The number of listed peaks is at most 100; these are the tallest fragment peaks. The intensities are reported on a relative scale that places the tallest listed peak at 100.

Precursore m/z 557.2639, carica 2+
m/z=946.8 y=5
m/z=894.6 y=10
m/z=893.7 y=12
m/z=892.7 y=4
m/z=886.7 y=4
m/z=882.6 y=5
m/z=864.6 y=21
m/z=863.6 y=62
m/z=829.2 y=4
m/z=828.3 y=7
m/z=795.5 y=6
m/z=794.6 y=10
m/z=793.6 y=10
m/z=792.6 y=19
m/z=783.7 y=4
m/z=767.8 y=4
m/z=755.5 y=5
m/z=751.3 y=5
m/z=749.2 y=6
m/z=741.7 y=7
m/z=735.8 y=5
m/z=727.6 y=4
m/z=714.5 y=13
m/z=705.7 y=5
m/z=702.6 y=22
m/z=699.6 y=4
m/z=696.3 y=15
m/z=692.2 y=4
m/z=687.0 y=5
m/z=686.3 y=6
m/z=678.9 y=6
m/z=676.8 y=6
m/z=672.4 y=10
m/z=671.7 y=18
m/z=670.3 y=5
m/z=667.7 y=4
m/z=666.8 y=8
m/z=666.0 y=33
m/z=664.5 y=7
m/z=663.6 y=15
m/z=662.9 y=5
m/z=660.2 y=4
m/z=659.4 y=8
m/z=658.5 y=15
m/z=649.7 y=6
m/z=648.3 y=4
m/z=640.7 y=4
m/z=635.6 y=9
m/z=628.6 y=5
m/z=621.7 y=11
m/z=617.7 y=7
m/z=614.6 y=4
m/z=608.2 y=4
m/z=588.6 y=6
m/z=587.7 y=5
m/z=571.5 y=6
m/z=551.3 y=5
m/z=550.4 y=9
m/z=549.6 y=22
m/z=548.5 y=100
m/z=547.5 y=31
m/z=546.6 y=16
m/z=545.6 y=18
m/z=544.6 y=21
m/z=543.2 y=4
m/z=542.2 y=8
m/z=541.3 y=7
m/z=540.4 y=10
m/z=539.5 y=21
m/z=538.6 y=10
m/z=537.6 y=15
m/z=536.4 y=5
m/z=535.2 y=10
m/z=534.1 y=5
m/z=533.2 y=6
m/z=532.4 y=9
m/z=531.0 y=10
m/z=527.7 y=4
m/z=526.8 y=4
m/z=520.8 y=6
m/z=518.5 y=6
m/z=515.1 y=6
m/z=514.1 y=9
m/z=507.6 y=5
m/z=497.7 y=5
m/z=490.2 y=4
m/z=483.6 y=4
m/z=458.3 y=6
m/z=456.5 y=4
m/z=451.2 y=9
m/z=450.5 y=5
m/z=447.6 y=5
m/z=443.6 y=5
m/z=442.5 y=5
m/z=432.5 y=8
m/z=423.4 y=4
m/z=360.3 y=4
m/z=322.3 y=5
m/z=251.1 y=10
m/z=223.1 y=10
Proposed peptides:
1) SYAEDPLYR (confidence 99%)
Modifications: none
Formula: C50H72N12O17
Cleavages seen: 3 of 8
Observed mass: 1112.513 Da
Explained peaks:
mz,ion
792.6,y6
863.6,y7
514.1,y8^2+
251.1,b2
322.3,b3
793.6,y6 isotope
864.6,y7 isotope

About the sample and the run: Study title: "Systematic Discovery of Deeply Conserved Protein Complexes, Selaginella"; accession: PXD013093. Species: Selaginella moellendorffii. Experimental condition: run type: fraction series; material: green tissue; extract: native protein extract, size exclusion chromatography; fraction: SEC fraction 05. The protease used was trypsin. Measurements were performed with Orbitrap Fusion Lumos as the instrument. The fragment scans are low resolution (about ±0.5 m/z).